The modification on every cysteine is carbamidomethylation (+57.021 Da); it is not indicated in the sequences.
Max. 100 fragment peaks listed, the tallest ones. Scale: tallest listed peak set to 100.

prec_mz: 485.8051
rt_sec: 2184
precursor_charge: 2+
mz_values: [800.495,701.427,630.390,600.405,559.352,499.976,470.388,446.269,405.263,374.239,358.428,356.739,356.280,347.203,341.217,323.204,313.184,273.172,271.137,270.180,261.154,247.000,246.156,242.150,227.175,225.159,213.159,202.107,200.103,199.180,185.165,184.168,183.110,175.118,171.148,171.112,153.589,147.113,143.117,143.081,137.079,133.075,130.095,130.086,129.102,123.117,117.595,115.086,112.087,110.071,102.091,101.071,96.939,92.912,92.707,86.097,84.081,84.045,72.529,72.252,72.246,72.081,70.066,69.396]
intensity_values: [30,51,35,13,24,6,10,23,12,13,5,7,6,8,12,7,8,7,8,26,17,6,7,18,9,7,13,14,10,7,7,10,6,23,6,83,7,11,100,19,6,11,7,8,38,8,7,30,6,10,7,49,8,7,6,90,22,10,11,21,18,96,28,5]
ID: AVVAAIVTAR
Estimated confidence: 0.99
Molecular formula: C43H79N13O12; Calculated mass: 969.5971 Da; Explained intensity: 59%; Cleavages seen: 8 of 9; Protein match: Uncharacterized protein (NITMOv2_4623, A0A0K2GJG6); Species: Nitrospira moscoviensis; Measured neutral mass: 969.596 Da; Order taken from the database: A1-V2
Fragment ions:
143.117	a2
72.081	Imm-V
86.097	Imm-L/I
171.112	b2
701.427	y7
630.390	y6
800.495	y8
115.086	int. AA-28
270.180	b3
559.352	y5
175.118	y1
446.269	y4
143.081	int. AA
242.150	int. VAA
213.159	int. IV
341.217	b4
347.203	y3
246.156	y2
323.204	b4-18
185.165	int. IV-28
112.087	Imm-R-17

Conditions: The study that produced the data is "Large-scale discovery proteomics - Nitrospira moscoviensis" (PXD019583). The sample under study is from Nitrospira moscoviensis. Sample conditions: run type: fraction series; strain: M-1; genome: NZ_CP011801.1; material: cells; medium: NOB mineral salts medium with nitrite; setting: membrane bioreactor, steady state; extract: soluble protein fraction, high pH reversed-phase fractionated; fraction: high pH fraction 8. enzyme=trypsin. Recorded on Q Exactive.